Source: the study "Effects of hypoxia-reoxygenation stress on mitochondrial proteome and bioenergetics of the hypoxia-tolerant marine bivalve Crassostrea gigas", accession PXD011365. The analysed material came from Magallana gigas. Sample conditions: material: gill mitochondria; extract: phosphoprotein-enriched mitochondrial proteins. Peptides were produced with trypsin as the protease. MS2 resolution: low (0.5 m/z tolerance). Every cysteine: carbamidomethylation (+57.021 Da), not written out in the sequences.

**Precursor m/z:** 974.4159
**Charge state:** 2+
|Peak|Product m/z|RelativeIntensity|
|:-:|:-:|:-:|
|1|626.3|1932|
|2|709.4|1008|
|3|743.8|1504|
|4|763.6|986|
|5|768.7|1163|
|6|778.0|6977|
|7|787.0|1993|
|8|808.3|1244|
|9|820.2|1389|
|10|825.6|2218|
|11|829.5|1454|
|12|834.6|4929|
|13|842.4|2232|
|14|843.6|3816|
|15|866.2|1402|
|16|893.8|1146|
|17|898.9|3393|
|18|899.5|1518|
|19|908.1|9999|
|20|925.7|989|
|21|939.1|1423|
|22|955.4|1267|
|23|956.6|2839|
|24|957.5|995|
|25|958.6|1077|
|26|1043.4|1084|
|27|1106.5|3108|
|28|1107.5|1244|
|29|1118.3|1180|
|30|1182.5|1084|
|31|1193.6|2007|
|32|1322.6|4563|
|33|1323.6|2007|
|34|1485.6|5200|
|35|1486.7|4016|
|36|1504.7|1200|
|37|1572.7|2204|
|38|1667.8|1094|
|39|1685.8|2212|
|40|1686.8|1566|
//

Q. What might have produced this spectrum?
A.
* FHPFSFDDLSEYSIED 0.99

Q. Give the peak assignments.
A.
| m/z | ion |
|---|---|
| 908.1 | b15^2 |
| 1485.6 | b12 |
| 1322.6 | b11 |
| 1486.7 | b12 13C |
| 843.6 | b14^2 |
| 1106.5 | b9 |
| 842.4 | y7 |
| 1685.8 | b14 |
| 1572.7 | b13 |
| 1193.6 | b10 |
| 1323.6 | b11 13C |
| 787.0 | b13^2 |
| 626.3 | y5 |
| 1686.8 | b14 13C |
| 955.4 | y8 |
| 1107.5 | b9 13C |
| 1667.8 | b14-H2O |
| 763.6 | b6 |

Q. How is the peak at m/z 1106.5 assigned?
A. The m/z 1106.5 peak is b9, meaning the first 9 residues (FHPFSFDDL), charge 1+.

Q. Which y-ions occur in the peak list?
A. y5, y7 and y8.